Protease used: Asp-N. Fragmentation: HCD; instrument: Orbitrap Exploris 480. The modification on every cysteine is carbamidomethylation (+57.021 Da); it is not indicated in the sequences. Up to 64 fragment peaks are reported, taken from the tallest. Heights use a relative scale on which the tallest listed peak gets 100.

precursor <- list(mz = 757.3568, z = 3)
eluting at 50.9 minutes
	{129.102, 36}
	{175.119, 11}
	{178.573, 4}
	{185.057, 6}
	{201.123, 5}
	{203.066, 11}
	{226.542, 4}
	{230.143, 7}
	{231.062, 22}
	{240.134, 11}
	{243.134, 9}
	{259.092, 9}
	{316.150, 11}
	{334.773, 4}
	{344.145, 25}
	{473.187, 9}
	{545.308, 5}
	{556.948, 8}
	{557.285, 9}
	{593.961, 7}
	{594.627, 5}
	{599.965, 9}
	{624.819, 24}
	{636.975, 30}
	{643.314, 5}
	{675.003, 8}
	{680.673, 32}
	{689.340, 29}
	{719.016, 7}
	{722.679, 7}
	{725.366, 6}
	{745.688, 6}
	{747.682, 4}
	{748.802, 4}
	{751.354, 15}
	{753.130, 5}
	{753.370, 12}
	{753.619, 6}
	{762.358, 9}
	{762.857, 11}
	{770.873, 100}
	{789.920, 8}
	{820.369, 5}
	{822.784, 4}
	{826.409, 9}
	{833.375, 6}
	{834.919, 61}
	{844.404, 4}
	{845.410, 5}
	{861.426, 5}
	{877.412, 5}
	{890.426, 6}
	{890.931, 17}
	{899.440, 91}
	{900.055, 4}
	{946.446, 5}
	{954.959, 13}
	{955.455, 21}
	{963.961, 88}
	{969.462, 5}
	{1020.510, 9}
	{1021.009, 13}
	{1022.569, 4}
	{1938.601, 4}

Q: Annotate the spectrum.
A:
ion	m/z
y(1) +R	175.119
y(3) 2+ +RQ	230.143
y(9) 2+	624.819
y(10) 2+ +E	689.340
y(11) 2+ +Y	770.873
y(12) 2+ +K	834.919
y(13) 2+ +E	899.440
y(14) 2+ +E	963.961
y(15) 2+ +I	1020.510
y(15) 3+	680.673
y(16) 3+ +D	719.016
b(2) +DD	231.062
b(3) +I	344.145
b(4) +E	473.187
y(6)-NH3	844.404
y(11)-NH3 2+	762.358
y(12)-NH3 2+	826.409
y(13)-H2O 2+	890.426
y(13)-NH3 2+	890.931
y(14)-H2O 2+	954.959
y(14)-NH3 2+	955.455
a(2)	203.066
a(3)	316.150
precursor-H2O 3+	751.354
int. IE	243.134
int. EE	259.092
y(11)-NH3 2+ iso1	762.857
y(15) 2+ iso1	1021.009

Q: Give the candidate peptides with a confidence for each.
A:
#1 DDIEEKYECKVCLERQR (very strong, 99%)